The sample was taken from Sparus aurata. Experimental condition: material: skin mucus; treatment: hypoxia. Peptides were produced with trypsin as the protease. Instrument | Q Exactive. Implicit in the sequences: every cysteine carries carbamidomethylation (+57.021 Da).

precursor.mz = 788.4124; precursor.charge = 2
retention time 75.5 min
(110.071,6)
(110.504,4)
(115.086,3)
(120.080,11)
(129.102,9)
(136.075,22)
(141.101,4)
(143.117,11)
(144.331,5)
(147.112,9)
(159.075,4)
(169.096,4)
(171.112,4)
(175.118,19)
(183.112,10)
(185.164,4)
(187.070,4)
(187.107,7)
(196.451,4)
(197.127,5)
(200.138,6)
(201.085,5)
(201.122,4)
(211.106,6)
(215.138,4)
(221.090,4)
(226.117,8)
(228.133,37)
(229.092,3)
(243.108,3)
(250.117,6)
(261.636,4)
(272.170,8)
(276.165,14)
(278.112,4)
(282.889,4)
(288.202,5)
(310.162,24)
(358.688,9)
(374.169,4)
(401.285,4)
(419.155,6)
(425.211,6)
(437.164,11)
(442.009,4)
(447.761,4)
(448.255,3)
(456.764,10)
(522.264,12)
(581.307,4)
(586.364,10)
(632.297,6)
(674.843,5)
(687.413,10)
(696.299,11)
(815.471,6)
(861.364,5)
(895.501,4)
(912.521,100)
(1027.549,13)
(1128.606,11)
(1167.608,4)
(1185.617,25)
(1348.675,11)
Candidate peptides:
1. LNYGTDPQTGQLLR (confidence 0.99)
PTMs: none
Explained intensity: 60%
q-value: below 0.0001
Precursor neutral mass: 1574.810 Da
Stretches of unproven order: L1-N2, G10-Q11
Assignments:
y1: 175.118
y2: 288.202
y3: 401.285
y5: 586.364
y6: 687.413
y7: 815.471
y8: 912.521
y8(2+): 456.764
y9: 1027.549
y10: 1128.606
y11: 1185.617
y12: 1348.675
y12(2+): 674.843
b2: 228.133
y8-17: 895.501
y8-18(2+): 447.761
y8-17(2+): 448.255
y11-18: 1167.608
b2-17: 211.106
b3-17: 374.169
a2: 200.138
internal-GT: 159.075
internal-YG: 221.090
internal-PQ: 226.117
internal-NY-28: 250.117
internal-NY: 278.112
internal-YGTD: 437.164
Imm-Y: 136.075